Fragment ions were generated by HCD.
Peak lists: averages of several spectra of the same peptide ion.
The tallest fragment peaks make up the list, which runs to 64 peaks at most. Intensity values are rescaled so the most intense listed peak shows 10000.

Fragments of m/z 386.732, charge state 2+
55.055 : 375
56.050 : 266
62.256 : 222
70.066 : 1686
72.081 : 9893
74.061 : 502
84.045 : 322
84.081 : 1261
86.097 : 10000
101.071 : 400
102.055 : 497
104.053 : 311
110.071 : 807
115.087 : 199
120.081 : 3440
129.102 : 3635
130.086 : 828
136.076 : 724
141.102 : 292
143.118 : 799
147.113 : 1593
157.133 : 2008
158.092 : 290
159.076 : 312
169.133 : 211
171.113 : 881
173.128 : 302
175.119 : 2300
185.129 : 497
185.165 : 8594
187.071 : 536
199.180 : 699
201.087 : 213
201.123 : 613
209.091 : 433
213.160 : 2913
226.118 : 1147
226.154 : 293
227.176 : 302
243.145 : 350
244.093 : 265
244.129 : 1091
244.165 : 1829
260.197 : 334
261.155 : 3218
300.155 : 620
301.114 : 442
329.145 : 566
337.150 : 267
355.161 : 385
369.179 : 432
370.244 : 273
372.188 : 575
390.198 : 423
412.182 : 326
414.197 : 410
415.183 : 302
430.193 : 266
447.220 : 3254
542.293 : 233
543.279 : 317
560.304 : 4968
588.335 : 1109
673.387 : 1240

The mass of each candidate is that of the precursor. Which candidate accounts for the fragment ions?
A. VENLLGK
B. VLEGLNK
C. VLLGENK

The answer is C, VLLGENK.

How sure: almost certain
Fragment annotation:
147.113: y1
261.155: y2
390.198: y3
447.220: y4
560.304: y5
673.387: y6
213.160: b2
129.102: y1-H2O
130.086: y1-NH3
243.145: y2-H2O
244.129: y2-NH3
372.188: y3-H2O
430.193: y4-NH3
542.293: y5-H2O
543.279: y5-NH3
185.165: a2
143.118: internal LG-CO
159.076: internal GE-CO
171.113: internal LG
187.071: internal GE
199.180: internal LL-CO
227.176: internal LL
244.093: internal EN
300.155: internal LGE
301.114: internal GEN
414.197: internal LGEN
72.081: imm V
84.045: imm E-H2O
84.081: imm K-NH3
86.097: imm L/I
102.055: imm E